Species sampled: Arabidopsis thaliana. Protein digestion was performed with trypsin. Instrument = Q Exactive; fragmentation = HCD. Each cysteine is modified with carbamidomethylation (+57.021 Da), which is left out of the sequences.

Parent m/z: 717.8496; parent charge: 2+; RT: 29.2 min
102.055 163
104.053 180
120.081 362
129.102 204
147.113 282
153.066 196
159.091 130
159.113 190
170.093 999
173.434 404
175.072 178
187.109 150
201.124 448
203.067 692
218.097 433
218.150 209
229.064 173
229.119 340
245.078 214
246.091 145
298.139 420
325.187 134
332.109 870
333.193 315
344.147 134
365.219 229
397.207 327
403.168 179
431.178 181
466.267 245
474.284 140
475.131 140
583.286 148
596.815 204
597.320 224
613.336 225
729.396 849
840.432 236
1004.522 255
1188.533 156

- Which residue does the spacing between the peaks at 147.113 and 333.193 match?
  The distance between the peaks is 186.080, which fits the residue mass of tryptophan (W), 186.079.

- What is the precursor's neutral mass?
  Subtract 1.00728 from the m/z and multiply the result by 2: 1433.685 Da.

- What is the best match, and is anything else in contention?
    SDEVFQPEAVWK	very strong, 99%

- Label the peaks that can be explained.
  y1 +K	147.113
y2 +W	333.193
y6	729.396
y8 +FQ	1004.522
b2 +SD	203.067
b3 +E	332.109
b4 +V	431.178
y1-18	129.102
y7-17	840.432
a2	175.072
internal PEA	298.139
internal DEV	344.147
internal PEAV	397.207
internal PEAVW	583.286
imm E	102.055
imm F	120.081
imm W	159.091